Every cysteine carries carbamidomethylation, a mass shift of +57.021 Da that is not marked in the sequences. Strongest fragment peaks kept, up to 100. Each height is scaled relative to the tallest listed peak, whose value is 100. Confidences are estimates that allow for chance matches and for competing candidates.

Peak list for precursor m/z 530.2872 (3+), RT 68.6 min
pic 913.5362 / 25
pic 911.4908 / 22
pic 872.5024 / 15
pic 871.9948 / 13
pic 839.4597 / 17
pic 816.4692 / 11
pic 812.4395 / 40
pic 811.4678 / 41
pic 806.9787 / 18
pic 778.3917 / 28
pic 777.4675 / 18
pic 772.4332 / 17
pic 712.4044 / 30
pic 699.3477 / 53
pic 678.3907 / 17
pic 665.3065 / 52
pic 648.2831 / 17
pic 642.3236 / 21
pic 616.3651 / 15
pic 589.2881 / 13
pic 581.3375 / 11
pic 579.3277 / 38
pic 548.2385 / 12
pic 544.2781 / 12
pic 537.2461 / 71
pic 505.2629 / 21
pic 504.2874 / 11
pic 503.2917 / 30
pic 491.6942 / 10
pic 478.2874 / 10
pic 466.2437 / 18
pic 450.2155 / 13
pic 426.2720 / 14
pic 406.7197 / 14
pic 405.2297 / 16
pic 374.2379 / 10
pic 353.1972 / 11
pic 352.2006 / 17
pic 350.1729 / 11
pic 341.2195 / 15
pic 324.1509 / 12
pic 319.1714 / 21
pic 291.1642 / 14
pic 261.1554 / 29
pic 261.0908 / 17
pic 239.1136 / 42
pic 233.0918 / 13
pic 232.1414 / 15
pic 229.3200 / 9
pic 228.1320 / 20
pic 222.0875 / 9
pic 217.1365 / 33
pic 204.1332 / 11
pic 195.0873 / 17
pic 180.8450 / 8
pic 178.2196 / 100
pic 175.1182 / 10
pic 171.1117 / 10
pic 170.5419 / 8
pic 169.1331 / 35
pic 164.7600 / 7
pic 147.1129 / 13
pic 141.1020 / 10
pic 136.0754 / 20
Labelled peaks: 175.1182 y1 +R; 232.1414 y2 +G; 319.1714 y3 +S; 450.2155 y4 +M; 537.2461 y5 +S; 665.3065 y6 +Q; 778.3917 y7 +L; 171.1117 b2 +LG; 712.4044 b6; 811.4678 b7 +V; 648.2831 y6-NH3; 324.1509 y6-H2O++; 466.2437 y9-NH3++; 341.2195 int(VLQ)
Ranking:
#1 LGLDK(gg)AVLQSMSGR [0.99]
Modified residues: a diglycine remnant of ubiquitin on K5 | Precursor error: -0.3 ppm | Matched intensity: 27% | Cleavages seen: 9 of 13 | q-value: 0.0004 | Measured neutral mass: 1587.840 Da

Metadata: The material is from Homo sapiens. HEK293T lysates trypsin-digested; K-ε-GG ubiquitin remnant peptides enriched (PTMScan kit); EASY-nLC 1200 C18 120-min gradient; Orbitrap Fusion Lumos DDA, HCD 30%. Sample conditions: strain: HEK293T; material: cells; genotype: mysterin RING finger mutant (H4014N) overexpression; extract: K-ε-GG ubiquitin remnant peptide enrichment. Proteins were proteolysed with trypsin. Measured on Orbitrap Fusion Lumos (HCD).